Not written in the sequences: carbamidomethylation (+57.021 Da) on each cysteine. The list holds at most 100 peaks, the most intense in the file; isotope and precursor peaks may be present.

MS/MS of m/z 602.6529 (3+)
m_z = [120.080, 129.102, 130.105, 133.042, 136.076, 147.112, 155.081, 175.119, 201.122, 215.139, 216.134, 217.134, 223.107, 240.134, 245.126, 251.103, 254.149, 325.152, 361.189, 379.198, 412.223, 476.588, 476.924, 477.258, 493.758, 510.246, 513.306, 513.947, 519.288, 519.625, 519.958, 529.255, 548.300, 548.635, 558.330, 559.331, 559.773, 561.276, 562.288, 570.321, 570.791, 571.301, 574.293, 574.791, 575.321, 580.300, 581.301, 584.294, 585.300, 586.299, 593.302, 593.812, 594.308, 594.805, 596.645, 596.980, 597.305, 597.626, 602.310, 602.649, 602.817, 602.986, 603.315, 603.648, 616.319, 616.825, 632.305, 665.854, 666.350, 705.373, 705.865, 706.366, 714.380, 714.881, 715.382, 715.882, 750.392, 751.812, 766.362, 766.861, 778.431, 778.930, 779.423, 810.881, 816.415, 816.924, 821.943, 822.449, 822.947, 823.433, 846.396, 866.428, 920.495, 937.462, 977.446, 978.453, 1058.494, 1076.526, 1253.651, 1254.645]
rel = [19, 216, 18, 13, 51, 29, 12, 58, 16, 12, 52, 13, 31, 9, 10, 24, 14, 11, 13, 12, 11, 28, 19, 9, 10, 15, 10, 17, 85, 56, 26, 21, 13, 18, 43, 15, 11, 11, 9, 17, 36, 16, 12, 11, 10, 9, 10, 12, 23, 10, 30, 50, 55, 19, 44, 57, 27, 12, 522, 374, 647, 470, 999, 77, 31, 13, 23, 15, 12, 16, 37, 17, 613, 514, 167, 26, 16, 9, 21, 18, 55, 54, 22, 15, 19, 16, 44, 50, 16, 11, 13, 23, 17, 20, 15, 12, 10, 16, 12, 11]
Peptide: YSKPVLVYSWHRDR - confident
Modified residues: none | Calculated monoisotopic mass: 1804.9373 Da | Mass error: -0.2 ppm | Backbone bonds with an ion: 9 of 13 | Observed mass: 1804.937 Da | Residues the ladder does not order: Y8-S9, W10-D13
Assigned peaks: 136.076 = imm Y | 175.119 = y1 | 216.134 = internal SK | 223.107 = a2 | 251.103 = b2 | 361.189 = b3-H2O | 379.198 = b3 | 476.588 = y11+++ | 476.924 = y11+++ M+1 | 477.258 = y11+++ M+2 | 510.246 = y7++ | 519.288 = b9++ | 548.300 = y13+++ | 548.635 = y13+++ M+1 | 559.773 = y8++ | 575.321 = b5 | 596.645 = p-H2O+++ | 596.980 = p-NH3+++ | 602.649 = p+++ | 602.986 = p+++ M+1 | 603.315 = p+++ M+2 | 603.648 = p+++ M+3 | 616.319 = y9++ | 616.825 = y9++ M+1 | 665.854 = y10++ | 666.350 = y10++ M+1 | 705.373 = y11-H2O++ | 705.865 = y11-NH3++ | 706.366 = y11-NH3++ M+1 | 714.380 = y11++ | 714.881 = y11++ M+1 | 715.382 = y11++ M+2 | 715.882 = y11++ M+3 | 750.392 = b12-NH3++ | 778.431 = y12++ | 778.930 = y12++ M+1 | 816.415 = b13++ | 821.943 = y13++ | 822.449 = y13++ M+1 | 822.947 = y13++ M+2

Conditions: Acquired with HCD fragmentation. The sample consists of synthetic peptides.